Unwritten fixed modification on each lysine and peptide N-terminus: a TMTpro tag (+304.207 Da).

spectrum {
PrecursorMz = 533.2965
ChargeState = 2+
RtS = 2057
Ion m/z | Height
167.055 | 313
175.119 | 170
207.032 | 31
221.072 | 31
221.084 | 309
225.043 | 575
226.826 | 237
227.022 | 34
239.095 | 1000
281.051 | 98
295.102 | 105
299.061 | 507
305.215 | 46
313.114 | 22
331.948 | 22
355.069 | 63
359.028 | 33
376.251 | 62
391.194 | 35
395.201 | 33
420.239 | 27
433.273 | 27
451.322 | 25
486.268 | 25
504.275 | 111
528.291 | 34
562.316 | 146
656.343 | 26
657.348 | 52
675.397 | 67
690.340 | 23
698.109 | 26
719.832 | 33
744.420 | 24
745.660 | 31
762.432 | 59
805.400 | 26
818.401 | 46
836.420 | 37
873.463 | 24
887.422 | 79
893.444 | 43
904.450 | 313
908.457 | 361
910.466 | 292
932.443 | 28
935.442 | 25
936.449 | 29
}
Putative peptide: AGELSER
Estimated probability: 90%
Modified residues: only the fixed ones | Formula: C38[13C]7H77N11[15N]2O16 | Share of listed intensity explained: 14% | Backbone bonds with an ion: 6 of 6 | Neutral mass: 1064.578 Da
Peaks accounted for: y1 (175.119); y3 (391.194); y4 (504.275); y6 (690.340); b1 (376.251); b2 (433.273); b3 (562.316); b4 (675.397); b5 (762.432); y4-H2O (486.268); b5-H2O (744.420); b6-H2O (873.463); cleaved tag (305.215)

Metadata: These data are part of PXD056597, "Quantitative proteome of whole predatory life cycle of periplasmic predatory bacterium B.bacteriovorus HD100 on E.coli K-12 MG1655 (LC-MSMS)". Organism: Bdellovibrio bacteriovorus HD100. Recorded for this sample: strain: HD100 and K-12 MG1655; material: cell pellet; genotype: wild type; medium: Ca/HEPES buffer. Proteolytic enzyme: trypsin. MS/MS acquired on Orbitrap Fusion Lumos.